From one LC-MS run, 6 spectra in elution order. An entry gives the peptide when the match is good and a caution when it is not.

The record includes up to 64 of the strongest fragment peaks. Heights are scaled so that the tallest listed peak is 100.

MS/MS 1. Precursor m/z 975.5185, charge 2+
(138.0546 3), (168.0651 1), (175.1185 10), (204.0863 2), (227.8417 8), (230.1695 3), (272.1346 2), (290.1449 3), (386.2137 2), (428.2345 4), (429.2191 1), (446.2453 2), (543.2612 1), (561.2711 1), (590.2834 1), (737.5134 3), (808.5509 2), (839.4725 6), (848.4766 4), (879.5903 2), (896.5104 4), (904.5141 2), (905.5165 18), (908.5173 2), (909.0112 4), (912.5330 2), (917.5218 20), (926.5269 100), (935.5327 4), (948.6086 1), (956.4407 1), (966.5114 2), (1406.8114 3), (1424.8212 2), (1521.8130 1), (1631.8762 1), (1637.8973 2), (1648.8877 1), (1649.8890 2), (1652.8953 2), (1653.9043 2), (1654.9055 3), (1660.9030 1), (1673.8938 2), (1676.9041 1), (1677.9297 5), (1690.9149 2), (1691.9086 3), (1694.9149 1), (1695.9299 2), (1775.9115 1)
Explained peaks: 175.1185 y1, 272.1346 y2-H2O, 290.1449 y2, 428.2345 y3-H2O, 429.2191 y3-NH3, 446.2453 y3, 543.2612 y4-H2O, 561.2711 y4, 737.5134 b1, 808.5509 b2, 839.4725 b10-H3PO4++, 879.5903 b3, 926.5269 precursor-H3PO4++, 948.6086 b4-H3PO4, 966.5114 precursor-H2O++, 1406.8114 b8-H3PO4, 1677.9297 b10-H3PO4, 1775.9115 b10
Likeliest peptide: [TMTpro]-K[TMTpro]AAS[Phospho]LTEDRDR [0.85]; [TMTpro]-K[TMTpro]AASLT[Phospho]EDRDR [0.15]
Too few site-determining ions to place the modification firmly.
Monoisotopic mass: 1949.0229 Da; Protein: Eukaryotic translation initiation factor 4 gamma 1 (EIF4G1, Q04637); Organism: Homo sapiens; Neutral mass: 1949.022 Da

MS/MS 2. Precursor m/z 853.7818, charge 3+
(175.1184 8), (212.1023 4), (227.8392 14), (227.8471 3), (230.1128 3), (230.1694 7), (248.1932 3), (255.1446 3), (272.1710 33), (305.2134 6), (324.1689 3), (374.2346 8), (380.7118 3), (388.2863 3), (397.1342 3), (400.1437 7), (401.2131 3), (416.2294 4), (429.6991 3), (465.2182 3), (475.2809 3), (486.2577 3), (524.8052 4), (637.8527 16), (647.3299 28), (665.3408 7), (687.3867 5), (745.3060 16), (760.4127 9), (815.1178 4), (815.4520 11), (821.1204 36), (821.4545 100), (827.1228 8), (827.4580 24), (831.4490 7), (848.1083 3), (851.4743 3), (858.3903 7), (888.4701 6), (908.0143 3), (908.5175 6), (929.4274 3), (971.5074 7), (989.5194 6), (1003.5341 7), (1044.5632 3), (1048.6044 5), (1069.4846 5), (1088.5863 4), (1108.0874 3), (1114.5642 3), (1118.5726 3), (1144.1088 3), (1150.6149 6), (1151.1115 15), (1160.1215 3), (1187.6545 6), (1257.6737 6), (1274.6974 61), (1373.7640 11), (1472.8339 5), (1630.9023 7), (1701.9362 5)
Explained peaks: 175.1184 y1, 212.1023 int. AGT-H2O, 230.1128 int. AGT, 255.1446 y2-NH3, 272.1710 y2, 305.2134 cleaved tag, 401.2131 y3, 475.2809 b2-H3PO4, 524.8052 y6++, 637.8527 y8++, 647.3299 b4-H3PO4, 687.3867 y9++, 745.3060 b4, 760.4127 b5-H3PO4, 821.1204 precursor-H3PO4+++, 821.4545 precursor-H3PO4+++ isotope, 831.4490 b6-H3PO4, 848.1083 precursor-NH3+++, 851.4743 y13++, 858.3903 b5, 888.4701 b7-H3PO4, 908.0143 y14++, 908.5175 y14++ isotope, 929.4274 b6, 989.5194 b8-H3PO4, 1003.5341 int. PETNK[TMTpro]E, 1044.5632 y17++, 1048.6044 y6, 1069.4846 b8-H2O, 1088.5863 b9-H3PO4, 1187.6545 b10-H3PO4, 1257.6737 y8-NH3, 1274.6974 y8, 1373.7640 y9, 1472.8339 y10, 1630.9023 y12, 1701.9362 y13
Likeliest peptide: [TMTpro]-S[Phospho]TGDIAGTVVPETNK[TMTpro]EPR [0.98]
Monoisotopic mass: 2558.3238 Da; Protein: Tight junction protein 2 (TJP2, Q9UDY2); Organism: Homo sapiens; Neutral mass: 2558.324 Da

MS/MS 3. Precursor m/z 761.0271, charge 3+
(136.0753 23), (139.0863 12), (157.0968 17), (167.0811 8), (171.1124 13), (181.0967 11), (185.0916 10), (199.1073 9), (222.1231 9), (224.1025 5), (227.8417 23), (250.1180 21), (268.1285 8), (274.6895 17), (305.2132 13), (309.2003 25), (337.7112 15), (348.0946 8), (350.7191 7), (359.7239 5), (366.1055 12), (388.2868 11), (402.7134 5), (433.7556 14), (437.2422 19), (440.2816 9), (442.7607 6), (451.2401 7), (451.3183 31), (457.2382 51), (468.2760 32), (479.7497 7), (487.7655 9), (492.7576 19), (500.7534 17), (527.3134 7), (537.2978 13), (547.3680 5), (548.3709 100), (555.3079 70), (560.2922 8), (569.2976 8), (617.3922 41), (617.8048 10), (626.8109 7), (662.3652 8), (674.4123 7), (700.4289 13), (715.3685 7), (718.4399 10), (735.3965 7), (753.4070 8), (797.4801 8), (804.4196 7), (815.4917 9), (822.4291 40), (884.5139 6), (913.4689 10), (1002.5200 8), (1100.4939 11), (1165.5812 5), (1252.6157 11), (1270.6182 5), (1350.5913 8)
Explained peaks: 136.0753 imm(Y), 157.0968 int. SP-CO, 167.0811 int. SP-H2O, 171.1124 int. PT-CO, 181.0967 int. PT-H2O, 185.0916 int. SP, 199.1073 int. PT, 274.6895 y2++, 305.2132 cleaved tag, 309.2003 y3-H3PO4++, 348.0946 int. PTS[Phospho]-H2O, 359.7239 y4-H3PO4++, 366.1055 int. PTS[Phospho], 440.2816 a1, 451.3183 y1, 457.2382 y5++, 468.2760 b1, 500.7534 y6++, 527.3134 a2, 537.2978 b2-H2O, 548.3709 y2, 555.3079 b2, 617.3922 y3-H3PO4, 715.3685 y3, 718.4399 y4-H3PO4, 735.3965 b4-H2O, 753.4070 b4, 815.4917 y5-H3PO4, 822.4291 b5-H3PO4, 913.4689 y5, 1100.4939 b7-H2O, 1270.6182 b9-H3PO4, 1350.5913 b9-H2O
Likeliest peptide: [TMTpro]-YSPTS[Phospho]PTYSPTS[Phospho]PK[TMTpro] [0.95]
Monoisotopic mass: 2280.0613 Da; Protein: DNA-directed RNA polymerase II subunit RPB1 (POLR2A, P24928); Organism: Homo sapiens; Neutral mass: 2280.059 Da

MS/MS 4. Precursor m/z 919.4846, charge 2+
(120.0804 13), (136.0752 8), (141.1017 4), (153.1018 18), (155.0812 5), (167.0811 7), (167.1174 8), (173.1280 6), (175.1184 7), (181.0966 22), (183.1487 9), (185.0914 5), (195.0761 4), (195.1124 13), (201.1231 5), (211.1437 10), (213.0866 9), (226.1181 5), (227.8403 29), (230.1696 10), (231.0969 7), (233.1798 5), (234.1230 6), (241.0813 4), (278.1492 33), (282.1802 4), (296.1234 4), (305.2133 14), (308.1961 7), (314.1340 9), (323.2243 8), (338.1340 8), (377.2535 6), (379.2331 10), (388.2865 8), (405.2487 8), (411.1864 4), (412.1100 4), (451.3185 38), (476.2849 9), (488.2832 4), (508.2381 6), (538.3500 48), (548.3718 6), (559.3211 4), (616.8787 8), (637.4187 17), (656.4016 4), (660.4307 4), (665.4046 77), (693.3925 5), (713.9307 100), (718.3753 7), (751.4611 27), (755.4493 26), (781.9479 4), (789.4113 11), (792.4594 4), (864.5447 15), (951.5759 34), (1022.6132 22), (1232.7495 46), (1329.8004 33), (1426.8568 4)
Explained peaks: none
Likeliest peptide: no reliable match
Neutral mass: 1836.955 Da

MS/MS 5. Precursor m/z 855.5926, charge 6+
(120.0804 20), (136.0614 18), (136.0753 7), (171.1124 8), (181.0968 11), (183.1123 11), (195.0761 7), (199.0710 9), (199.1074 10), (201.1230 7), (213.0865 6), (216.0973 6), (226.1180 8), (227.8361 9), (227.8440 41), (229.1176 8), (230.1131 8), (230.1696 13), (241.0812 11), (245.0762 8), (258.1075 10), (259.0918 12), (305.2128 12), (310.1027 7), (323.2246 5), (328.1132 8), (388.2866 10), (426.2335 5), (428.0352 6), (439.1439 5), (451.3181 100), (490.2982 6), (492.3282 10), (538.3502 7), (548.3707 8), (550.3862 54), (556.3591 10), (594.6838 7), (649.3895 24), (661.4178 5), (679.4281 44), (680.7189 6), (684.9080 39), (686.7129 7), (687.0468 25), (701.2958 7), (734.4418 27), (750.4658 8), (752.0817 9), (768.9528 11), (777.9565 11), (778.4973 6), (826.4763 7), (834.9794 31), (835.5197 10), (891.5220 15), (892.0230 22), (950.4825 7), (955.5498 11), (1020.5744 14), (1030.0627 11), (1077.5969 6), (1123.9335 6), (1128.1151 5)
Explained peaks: 120.0804 imm(F), 171.1124 int. AV, 181.0968 int. PT-H2O, 183.1123 int. TV-H2O, 199.1074 int. PT, 201.1230 int. TV, 216.0973 int. NT, 229.1176 int. EV, 230.1131 int. TQ, 241.0812 int. EE-H2O, 245.0762 int. DE, 258.1075 int. QE, 259.0918 int. EE, 305.2128 cleaved tag, 426.2335 int. PTVQ, 451.3181 y1, 492.3282 b3++, 550.3862 y2, 556.3591 b4++, 649.3895 b6++, 661.4178 y3-H2O, 679.4281 y3, 684.9080 b7++, 734.4418 b8++, 768.9528 b9-H2O++, 777.9565 b9++, 778.4973 y4, 834.9794 b10++, 835.5197 y5, 891.5220 b11++, 892.0230 b11++ isotope, 955.5498 b12++
Likeliest peptide: [TMTpro]-FK[TMTpro]VQGEAVSNIQENTQT[Phospho]PTVQEESEEEEVDETGVEVK[TMTpro] [0.35]; [TMTpro]-FK[TMTpro]VQGEAVSNIQENTQTPTVQEESEEEEVDET[Phospho]GVEVK[TMTpro] [0.20]; [TMTpro]-FK[TMTpro]VQGEAVSNIQENTQTPTVQEES[Phospho]EEEEVDETGVEVK[TMTpro] [0.15]; [TMTpro]-FK[TMTpro]VQGEAVSNIQENT[Phospho]QTPTVQEESEEEEVDETGVEVK[TMTpro] [0.10]
Too few site-determining ions to place the modification firmly.
Neutral mass: 5127.512 Da

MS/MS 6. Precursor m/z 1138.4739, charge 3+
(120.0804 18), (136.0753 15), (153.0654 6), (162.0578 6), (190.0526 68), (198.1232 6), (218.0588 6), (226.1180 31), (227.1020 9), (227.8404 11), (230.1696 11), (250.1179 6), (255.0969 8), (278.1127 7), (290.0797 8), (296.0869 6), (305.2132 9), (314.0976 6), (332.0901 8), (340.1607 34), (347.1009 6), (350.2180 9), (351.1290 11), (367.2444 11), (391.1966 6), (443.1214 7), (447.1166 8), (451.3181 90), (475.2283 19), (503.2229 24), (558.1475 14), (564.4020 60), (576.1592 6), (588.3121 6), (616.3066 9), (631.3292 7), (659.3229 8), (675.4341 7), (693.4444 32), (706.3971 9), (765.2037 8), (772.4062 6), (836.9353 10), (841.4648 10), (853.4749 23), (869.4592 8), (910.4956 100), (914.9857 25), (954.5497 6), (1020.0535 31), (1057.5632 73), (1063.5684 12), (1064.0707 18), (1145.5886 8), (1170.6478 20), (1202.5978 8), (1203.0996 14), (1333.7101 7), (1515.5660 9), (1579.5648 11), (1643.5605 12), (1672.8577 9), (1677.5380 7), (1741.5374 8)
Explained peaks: 120.0804 imm(F), 136.0753 imm(Y), 198.1232 int. PQ-CO, 218.0588 int. GC[Carbamidomethyl], 226.1180 int. PQ, 250.1179 int. NY-CO, 278.1127 int. NY, 290.0797 int. C[Carbamidomethyl]E, 305.2132 cleaved tag, 340.1607 int. PQN, 347.1009 int. GC[Carbamidomethyl]E, 367.2444 int. PLR, 391.1966 int. NYL, 451.3181 y1, 503.2229 int. PQNY, 564.4020 y2, 616.3066 int. PQNYL, 675.4341 y3-H2O, 693.4444 y3, 706.3971 int. PLRPQN, 836.9353 y11++, 853.4749 y4, 910.4956 y5, 914.9857 y12++, 1020.0535 y14++, 1057.5632 y6, 1170.6478 y7, 1333.7101 y8, 1643.5605 b13-H3PO4, 1672.8577 y11, 1741.5374 b13
Likeliest peptide: [Acetyl]-MEDS[Phospho]MDMDMS[Phospho]PLRPQNYLFGC[Carbamidomethyl]ELK[TMTpro] [0.90]
Monoisotopic mass: 3412.3921 Da; Protein: Nucleophosmin (NPM1, P06748); Organism: Homo sapiens; Neutral mass: 3412.400 Da

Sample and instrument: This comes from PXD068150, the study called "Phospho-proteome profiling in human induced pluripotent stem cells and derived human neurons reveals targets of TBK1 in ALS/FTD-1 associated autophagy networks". This sample is of Homo sapiens origin. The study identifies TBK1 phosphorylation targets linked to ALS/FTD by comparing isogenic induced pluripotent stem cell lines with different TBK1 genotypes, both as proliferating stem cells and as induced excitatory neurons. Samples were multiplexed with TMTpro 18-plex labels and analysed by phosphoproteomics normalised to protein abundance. Sample conditions: method: TMTpro 18-plex, Orbitrap HCD MS2. The protease used was trypsin. Precursor fragmentation: HCD.